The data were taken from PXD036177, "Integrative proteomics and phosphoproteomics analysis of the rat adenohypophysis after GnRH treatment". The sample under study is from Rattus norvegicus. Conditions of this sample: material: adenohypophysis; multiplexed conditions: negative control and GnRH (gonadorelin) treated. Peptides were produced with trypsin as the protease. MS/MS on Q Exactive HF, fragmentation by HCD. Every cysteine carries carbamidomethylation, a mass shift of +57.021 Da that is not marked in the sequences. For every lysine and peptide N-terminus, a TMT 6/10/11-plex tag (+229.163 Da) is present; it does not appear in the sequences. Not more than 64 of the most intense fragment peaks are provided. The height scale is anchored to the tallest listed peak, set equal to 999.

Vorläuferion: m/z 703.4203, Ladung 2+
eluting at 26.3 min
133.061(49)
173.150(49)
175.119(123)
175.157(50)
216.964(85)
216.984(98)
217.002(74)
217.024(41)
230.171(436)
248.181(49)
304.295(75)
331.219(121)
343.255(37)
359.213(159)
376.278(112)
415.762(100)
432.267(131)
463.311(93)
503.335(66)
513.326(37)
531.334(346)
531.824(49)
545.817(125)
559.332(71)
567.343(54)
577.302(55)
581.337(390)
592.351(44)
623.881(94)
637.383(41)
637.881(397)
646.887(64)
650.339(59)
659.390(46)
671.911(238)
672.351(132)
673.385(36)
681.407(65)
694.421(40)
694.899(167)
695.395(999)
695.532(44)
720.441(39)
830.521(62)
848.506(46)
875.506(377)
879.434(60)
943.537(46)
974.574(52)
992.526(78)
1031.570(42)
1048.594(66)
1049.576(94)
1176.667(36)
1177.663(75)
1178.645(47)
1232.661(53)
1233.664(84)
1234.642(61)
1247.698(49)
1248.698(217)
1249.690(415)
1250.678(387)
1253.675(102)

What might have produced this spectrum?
{"TTVPSVESK": 0.99}

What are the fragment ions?
230.171 -> intact tag; 875.506 -> y6+; 531.334 -> b3+; 694.899 -> precursor-NH3++; 432.267 -> b2+; 331.219 -> b1+; 376.278 -> y1+; 463.311 -> y2+; 503.335 -> a3+; 974.574 -> y7+; 943.537 -> b7+; 592.351 -> y3+; 694.421 -> precursor-H2O++; 513.326 -> b3-H2O+

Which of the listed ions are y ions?
y1, y2, y3, y6 and y7.

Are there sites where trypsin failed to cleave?
No missed sites.

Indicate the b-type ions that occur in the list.
b1, b2, b3 and b7.

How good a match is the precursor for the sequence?
The calculated m/z comes out at 703.4188, for an error of +2.2 ppm.